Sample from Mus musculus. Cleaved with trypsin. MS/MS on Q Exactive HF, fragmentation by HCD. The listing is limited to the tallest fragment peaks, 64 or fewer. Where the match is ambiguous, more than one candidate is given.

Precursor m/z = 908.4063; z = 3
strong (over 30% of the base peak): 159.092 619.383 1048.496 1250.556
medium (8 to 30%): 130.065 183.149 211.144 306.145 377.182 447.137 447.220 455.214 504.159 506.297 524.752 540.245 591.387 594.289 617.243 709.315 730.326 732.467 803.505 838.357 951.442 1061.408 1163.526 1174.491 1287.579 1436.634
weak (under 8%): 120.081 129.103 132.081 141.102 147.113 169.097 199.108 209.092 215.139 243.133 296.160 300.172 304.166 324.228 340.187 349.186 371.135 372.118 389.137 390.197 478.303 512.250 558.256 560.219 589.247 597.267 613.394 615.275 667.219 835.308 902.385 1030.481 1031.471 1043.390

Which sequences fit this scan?
  EPPAYGPMCDILWSDPLEDFGNEK, 99%

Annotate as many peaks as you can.
120.081: imm(F)
129.103: y1-18
141.102: internal PA-28
147.113: y1
159.092: imm(W)
169.097: internal PA
183.149: internal PL-28
199.108: a2
209.092: b2-18
211.144: internal PL
215.139: internal LE-28
243.133: internal LE
296.160: a3
300.172: internal LW
306.145: b3-18
340.187: internal PLE
377.182: b4-18
390.197: y3
447.137: internal PMCD
447.220: y4
455.214: internal DPLE
524.752: y9^2+
540.245: b5-18
558.256: b5
560.219: internal PMCDI
594.289: y5
597.267: b6-18
615.275: b6
709.315: y6
838.357: y7
951.442: y8
1030.481: y9-18
1031.471: y9-17
1043.390: b10-18
1048.496: y9
1061.408: b10
1163.526: y10
1174.491: b11
1250.556: y11
1287.579: b12
1436.634: y12

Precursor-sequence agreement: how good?
That is an error of +1.5 ppm, since the calculated m/z is 908.4050.

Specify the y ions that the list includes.
y1, y3, y4, y5, y6, y7, y8, y9, y10, y11 and y12.

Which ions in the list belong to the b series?
b5, b6, b10, b11 and b12.